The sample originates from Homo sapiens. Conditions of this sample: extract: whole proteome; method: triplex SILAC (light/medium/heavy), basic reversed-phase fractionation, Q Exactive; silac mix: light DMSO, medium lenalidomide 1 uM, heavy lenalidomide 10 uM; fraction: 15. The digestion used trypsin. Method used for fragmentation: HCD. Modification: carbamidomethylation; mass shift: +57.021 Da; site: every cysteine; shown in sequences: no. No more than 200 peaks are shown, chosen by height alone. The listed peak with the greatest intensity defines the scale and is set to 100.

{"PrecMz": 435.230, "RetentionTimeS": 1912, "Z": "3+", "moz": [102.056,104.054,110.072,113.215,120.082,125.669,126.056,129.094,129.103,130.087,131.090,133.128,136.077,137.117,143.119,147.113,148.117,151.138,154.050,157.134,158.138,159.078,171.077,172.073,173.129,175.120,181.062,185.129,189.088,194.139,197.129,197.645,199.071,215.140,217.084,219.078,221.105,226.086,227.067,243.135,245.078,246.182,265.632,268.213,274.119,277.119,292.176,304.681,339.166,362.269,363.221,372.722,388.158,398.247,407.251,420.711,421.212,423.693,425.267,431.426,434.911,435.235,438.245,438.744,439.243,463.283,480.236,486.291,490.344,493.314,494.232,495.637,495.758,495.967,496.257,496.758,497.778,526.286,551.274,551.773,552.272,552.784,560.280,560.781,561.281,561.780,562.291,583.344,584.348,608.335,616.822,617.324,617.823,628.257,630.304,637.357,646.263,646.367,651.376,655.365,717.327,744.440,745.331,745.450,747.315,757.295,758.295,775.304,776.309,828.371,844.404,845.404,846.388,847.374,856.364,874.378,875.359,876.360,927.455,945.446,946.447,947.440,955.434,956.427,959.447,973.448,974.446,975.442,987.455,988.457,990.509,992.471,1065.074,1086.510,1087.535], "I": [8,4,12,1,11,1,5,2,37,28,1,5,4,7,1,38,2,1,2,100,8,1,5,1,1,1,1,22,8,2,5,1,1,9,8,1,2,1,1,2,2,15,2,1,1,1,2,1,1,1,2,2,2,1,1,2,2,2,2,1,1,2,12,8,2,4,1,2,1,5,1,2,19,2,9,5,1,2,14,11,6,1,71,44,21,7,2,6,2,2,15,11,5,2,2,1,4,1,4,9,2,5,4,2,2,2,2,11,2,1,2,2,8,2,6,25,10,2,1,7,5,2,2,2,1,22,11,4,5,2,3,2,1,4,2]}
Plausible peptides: {"ALEDMNREVVK": 0.99}
Formula: C54H94N16O19S; Intensity explained: 63%; Bonds covered: 8 of 10; Protein match: Zinc finger protein ZPR1 (ZPR1, O75312); Position in protein: 109-119; Protein's organism: Homo sapiens; Measured neutral mass: 1302.668 Da; Order taken from the database: N6-E8
Marked peaks: immonium E (102.056), immonium M (104.054), y1-H2O (129.103), y1-NH3 (130.087), y1-NH3 13C (131.090), y1 (147.113), y1 13C (148.117), a2 (157.134), a2 13C (158.138), y3++ (173.129), b2 (185.129), int LE-CO (215.140), int ED-CO (217.084), int ED-H2O (227.067), int LE (243.135), int ED (245.078), y2 (246.182), y6++ (372.722), y7++ (438.245), y7++ 13C (438.744), y7++ 13C2 (439.243), y8++ (495.758), y8++ 13C (496.257), y8++ 13C2 (496.758), y9-H2O++ (551.274), y9-H2O++ 13C (551.773), y9-H2O++ 13C2 (552.272), y9++ (560.280), y9++ 13C (560.781), y9++ 13C2 (561.281), y9++ 13C3 (561.780), y10++ (616.822), y10++ 13C (617.324), y10++ 13C2 (617.823), y6 (744.440), y6 13C (745.450), y8 (990.509)